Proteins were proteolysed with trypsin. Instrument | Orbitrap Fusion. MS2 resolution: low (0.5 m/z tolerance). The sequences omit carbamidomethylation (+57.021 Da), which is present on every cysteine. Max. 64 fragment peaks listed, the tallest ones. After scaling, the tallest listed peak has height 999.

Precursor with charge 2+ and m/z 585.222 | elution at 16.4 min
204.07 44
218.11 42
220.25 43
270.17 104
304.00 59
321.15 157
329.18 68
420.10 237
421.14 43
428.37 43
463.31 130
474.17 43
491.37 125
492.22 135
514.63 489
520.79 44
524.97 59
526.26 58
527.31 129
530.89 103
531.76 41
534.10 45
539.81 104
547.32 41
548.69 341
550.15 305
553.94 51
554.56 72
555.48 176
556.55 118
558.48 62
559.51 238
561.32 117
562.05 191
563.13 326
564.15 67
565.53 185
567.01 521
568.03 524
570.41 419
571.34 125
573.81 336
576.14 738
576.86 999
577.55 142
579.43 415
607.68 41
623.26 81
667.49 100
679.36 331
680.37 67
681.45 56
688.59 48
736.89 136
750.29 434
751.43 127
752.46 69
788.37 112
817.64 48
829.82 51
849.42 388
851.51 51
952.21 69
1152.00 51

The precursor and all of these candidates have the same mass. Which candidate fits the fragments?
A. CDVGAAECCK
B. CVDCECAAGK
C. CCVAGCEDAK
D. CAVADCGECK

C = CCVAGCEDAK.

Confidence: almost certain
Explained peaks: 218.11 y2 | 679.36 y6 | 750.29 y7 | 849.42 y8 | 321.15 b2 | 420.10 b3 | 491.37 b4 | 952.21 b8 | 463.31 a4 | 576.14 precursor-H2O²⁺ | 421.14 b3+i | 751.43 y7+i